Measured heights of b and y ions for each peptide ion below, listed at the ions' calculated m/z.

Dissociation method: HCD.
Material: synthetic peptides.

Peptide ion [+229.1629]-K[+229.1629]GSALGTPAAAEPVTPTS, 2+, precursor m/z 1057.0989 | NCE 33
  (1810.047, 10) b(15)
  (1709.000, 30) b(14)
  (1512.879, 280) b(12)
  (1383.836, 100) b(11)
  (1312.799, 100) b(10)
  (1241.762, 70) b(9)
  (1073.672, 280) b(7)
  (1040.526, 10) y(11)
  (972.624, 70) b(6)
  (915.603, 100) b(5)
  (905.527, 80) b(15)(2+)
  (855.004, 130) b(14)(2+)
  (805.469, 160) b(13)(2+)
  (802.519, 60) b(4)
  (756.943, 999) b(12)(2+)
  (731.482, 30) b(3)
  (730.362, 20) y(7)
  (692.422, 440) b(11)(2+)
  (656.903, 420) b(10)(2+)
  (644.450, 20) b(2)
  (621.385, 240) b(9)(2+)
  (601.319, 260) y(6)
  (587.428, 90) b(1)
  (405.198, 280) y(4)
  (304.150, 619) y(3)
  (207.098, 80) y(2)

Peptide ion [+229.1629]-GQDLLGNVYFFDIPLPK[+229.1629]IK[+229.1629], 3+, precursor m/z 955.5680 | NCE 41
  (1598.805, 30) b(12)
  (1336.710, 20) b(10)
  (1266.891, 20) y(7)
  (1189.641, 100) b(9)
  (1153.807, 200) y(6)
  (1056.755, 60) y(5)
  (1026.578, 300) b(8)
  (943.670, 599) y(4)
  (927.510, 709) b(7)
  (846.618, 40) y(3)
  (813.467, 290) b(6)
  (756.445, 340) b(5)
  (643.361, 709) b(4)
  (633.949, 60) y(7)(2+)
  (577.407, 260) y(6)(2+)
  (530.277, 999) b(3)
  (528.881, 60) y(5)(2+)
  (489.360, 160) y(2)
  (472.339, 629) y(4)(2+)
  (423.812, 10) y(3)(2+)
  (415.250, 120) b(2)
  (376.276, 290) y(1)
  (287.192, 70) b(1)

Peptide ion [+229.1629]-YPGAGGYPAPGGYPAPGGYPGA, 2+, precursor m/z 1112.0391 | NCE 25
  (1979.949, 60) b(19)
  (1816.886, 20) b(18)
  (1605.790, 370) b(15)
  (1534.753, 10) b(14)
  (1437.700, 619) b(13)
  (1328.627, 110) y(15)
  (1274.637, 90) b(12)
  (1217.615, 40) b(11)
  (1160.537, 260) y(13)
  (1063.541, 689) b(9)
  (1006.463, 20) y(11)
  (992.504, 10) b(8)
  (949.441, 50) y(10)
  (895.451, 539) b(7)
  (786.378, 609) y(9)
  (732.388, 50) b(6)
  (689.325, 30) y(8)
  (675.366, 20) b(5)
  (618.288, 959) y(7)
  (407.193, 110) y(4)
  (393.234, 110) b(1)
  (244.129, 999) y(3)

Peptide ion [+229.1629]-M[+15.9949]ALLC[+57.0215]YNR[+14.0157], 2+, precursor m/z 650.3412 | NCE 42
  (923.477, 210) y(7)
  (852.440, 90) y(6)
  (834.442, 30) b(5)
  (739.356, 80) y(5)
  (674.411, 60) b(4)
  (626.271, 60) y(4)
  (561.327, 80) b(3)
  (466.241, 90) y(3)
  (448.243, 60) b(2)
  (377.206, 40) b(1)
  (303.178, 60) y(2)
  (189.135, 999) y(1)

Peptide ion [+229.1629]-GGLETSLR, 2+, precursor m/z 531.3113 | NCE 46
  (775.431, 90) y(7)
  (774.419, 160) b(6)
  (718.409, 20) y(6)
  (687.387, 310) b(5)
  (605.325, 50) y(5)
  (586.340, 729) b(4)
  (476.283, 280) y(4)
  (457.297, 639) b(3)
  (375.235, 90) y(3)
  (344.213, 310) b(2)
  (288.203, 120) y(2)
  (287.192, 100) b(1)
  (175.119, 999) y(1)

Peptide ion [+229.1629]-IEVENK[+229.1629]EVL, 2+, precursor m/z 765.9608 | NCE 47
  (1059.625, 10) y(7)
  (960.556, 20) y(6)
  (814.451, 100) b(5)
  (717.471, 50) y(4)
  (700.408, 230) b(4)
  (650.879, 30) b(7)(2+)
  (586.358, 30) b(6)(2+)
  (571.365, 210) b(3)
  (472.297, 999) b(2)
  (343.254, 549) b(1)
  (231.170, 180) y(2)

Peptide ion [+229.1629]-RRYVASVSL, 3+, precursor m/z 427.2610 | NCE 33
  (962.573, 10) b(6)
  (575.340, 200) y(6)
  (574.841, 310) b(8)(2+)
  (531.325, 509) b(7)(2+)
  (481.790, 999) b(6)(2+)
  (438.274, 90) b(5)(2+)
  (402.756, 30) b(4)(2+)
  (353.222, 20) b(3)(2+)
  (271.690, 20) b(2)(2+)
  (219.134, 539) y(2)
  (132.102, 649) y(1)

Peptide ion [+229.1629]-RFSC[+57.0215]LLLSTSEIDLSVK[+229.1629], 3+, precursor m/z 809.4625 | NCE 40
  (1523.809, 60) b(11)
  (1307.734, 70) b(9)
  (1220.694, 40) y(9)
  (1206.687, 50) b(8)
  (1119.655, 170) b(7)
  (1032.614, 70) y(7)
  (1006.571, 300) b(6)
  (903.571, 160) y(6)
  (893.486, 190) b(5)
  (876.464, 270) b(13)(2+)
  (818.950, 30) b(12)(2+)
  (790.487, 470) y(5)
  (780.402, 50) b(4)
  (762.408, 130) b(11)(2+)
  (697.887, 90) b(10)(2+)
  (675.460, 390) y(4)
  (654.371, 70) b(9)(2+)
  (620.372, 20) b(3)
  (603.847, 190) b(8)(2+)
  (562.376, 679) y(3)
  (560.331, 350) b(7)(2+)
  (503.789, 589) b(6)(2+)
  (475.344, 370) y(2)
  (447.247, 280) b(5)(2+)
  (390.705, 190) b(4)(2+)
  (386.271, 70) b(1)
  (376.276, 999) y(1)

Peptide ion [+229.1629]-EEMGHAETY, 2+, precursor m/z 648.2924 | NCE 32
  (1013.456, 40) b(7)
  (884.413, 110) b(6)
  (813.376, 250) b(5)
  (676.317, 659) b(4)
  (619.296, 90) b(3)
  (557.755, 220) b(8)(2+)
  (507.232, 739) b(7)(2+)
  (488.255, 80) b(2)
  (442.710, 490) b(6)(2+)
  (407.192, 999) b(5)(2+)
  (359.213, 20) b(1)
  (283.129, 110) y(2)
  (182.081, 70) y(1)

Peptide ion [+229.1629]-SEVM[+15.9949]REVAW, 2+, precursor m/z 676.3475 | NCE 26
  (1147.598, 108) b(8)
  (1076.561, 95) b(7)
  (1035.493, 122) y(8)
  (906.450, 230) y(7)
  (807.382, 81) y(6)
  (692.349, 175) b(4)
  (660.346, 122) y(5)
  (574.303, 999) b(8)(2+)
  (545.313, 216) b(3)
  (538.784, 419) b(7)(2+)
  (489.250, 297) b(6)(2+)
  (446.245, 391) b(2)
  (424.729, 203) b(5)(2+)
  (317.202, 108) b(1)
  (276.134, 310) y(2)
  (205.097, 297) y(1)

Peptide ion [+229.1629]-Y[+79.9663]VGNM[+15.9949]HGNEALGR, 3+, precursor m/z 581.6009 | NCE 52
  (853.427, 60) y(8)
  (743.333, 869) b(4)
  (716.369, 729) y(7)
  (659.347, 140) y(6)
  (629.290, 480) b(3)
  (572.268, 390) b(2)
  (545.304, 140) y(5)
  (473.200, 999) b(1)
  (427.217, 50) y(8)(2+)
  (416.262, 400) y(4)
  (345.224, 110) y(3)
  (232.140, 240) y(2)
  (175.119, 639) y(1)

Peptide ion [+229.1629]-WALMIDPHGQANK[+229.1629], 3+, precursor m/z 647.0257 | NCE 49
  (959.522, 80) b(6)
  (883.495, 20) y(6)
  (844.495, 20) b(5)
  (746.436, 260) y(5)
  (731.411, 270) b(4)
  (689.414, 80) y(4)
  (600.371, 779) b(3)
  (561.356, 200) y(3)
  (490.319, 210) y(2)
  (487.287, 999) b(2)
  (442.251, 270) y(6)(2+)
  (416.250, 629) b(1)
  (376.276, 410) y(1)